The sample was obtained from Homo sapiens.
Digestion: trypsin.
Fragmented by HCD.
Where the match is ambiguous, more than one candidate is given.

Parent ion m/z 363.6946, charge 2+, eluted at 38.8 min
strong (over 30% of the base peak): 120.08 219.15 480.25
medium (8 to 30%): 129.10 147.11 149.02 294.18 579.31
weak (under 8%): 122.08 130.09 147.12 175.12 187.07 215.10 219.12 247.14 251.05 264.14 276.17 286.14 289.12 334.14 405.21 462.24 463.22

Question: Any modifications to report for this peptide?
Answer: Nope.

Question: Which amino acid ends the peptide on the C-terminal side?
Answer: K, lysine.

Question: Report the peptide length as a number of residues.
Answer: Length: 6 residues.

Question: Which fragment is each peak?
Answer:
120.08: Imm-F
129.10: y1-18
130.09: y1-17
147.11: y1
187.07: internal-DA
215.10: internal-VD
219.15: a2
247.14: b2
276.17: y2-18
286.14: internal-VDA
294.18: y2
334.14: internal-DAF
462.24: y4-18
463.22: y4-17
480.25: y4
579.31: y5

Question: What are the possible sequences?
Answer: FVDAFK 95%

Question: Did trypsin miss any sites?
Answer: None were missed.

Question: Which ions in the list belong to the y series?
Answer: y1, y2, y4 and y5.